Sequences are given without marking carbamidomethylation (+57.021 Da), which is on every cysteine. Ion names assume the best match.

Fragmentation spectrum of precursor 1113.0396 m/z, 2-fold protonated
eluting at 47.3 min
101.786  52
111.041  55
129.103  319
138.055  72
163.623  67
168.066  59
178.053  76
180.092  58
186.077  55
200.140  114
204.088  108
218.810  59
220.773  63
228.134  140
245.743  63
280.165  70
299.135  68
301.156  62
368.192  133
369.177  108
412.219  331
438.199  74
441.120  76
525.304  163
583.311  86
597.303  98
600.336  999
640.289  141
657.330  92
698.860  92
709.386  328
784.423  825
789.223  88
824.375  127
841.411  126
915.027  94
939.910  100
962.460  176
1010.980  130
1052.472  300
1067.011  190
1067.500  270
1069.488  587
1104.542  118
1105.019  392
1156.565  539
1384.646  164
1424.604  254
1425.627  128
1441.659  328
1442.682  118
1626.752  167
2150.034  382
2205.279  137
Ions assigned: 600.336 y6 | 784.423 y8 +PS | 1156.565 y12 | 657.330 b6 | 841.411 b8 +PS | 1069.488 b10 +PM | 1441.659 b14 | 2150.034 b21 | 583.311 y6-NH3 | 368.192 b3-H2O | 369.177 b3-NH3 | 640.289 b6-NH3 | 824.375 b8-NH3 | 1052.472 b10-NH3 | 1067.011 b21-NH3^2+ | 1104.542 p-NH3^2+ | 200.140 int(LN-CO) | 228.134 int(LN) | 412.219 int(PSLN) | 525.304 int(PSLNL)
Sequence: QEKPSSPSPMPSSTPSPSLNLG
How sure: fairly high, 90%
Modified residues: none
Elemental formula: C94H153N25O35S
Monoisotopic mass: 2224.0682 Da
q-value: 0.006
From protein: Caveolae-associated protein 2 (CAVIN2, O95810)
Location: 20-41
Precursor neutral mass: 2224.065 Da

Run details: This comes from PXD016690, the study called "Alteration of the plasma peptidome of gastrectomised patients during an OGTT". Source species: Homo sapiens. Recorded for this sample: material: blood plasma; extract: acetonitrile precipitation and HLB solid-phase extraction (peptides). No enzymatic digestion preceded the measurement of these peptides. Note that the instrument was Q Exactive.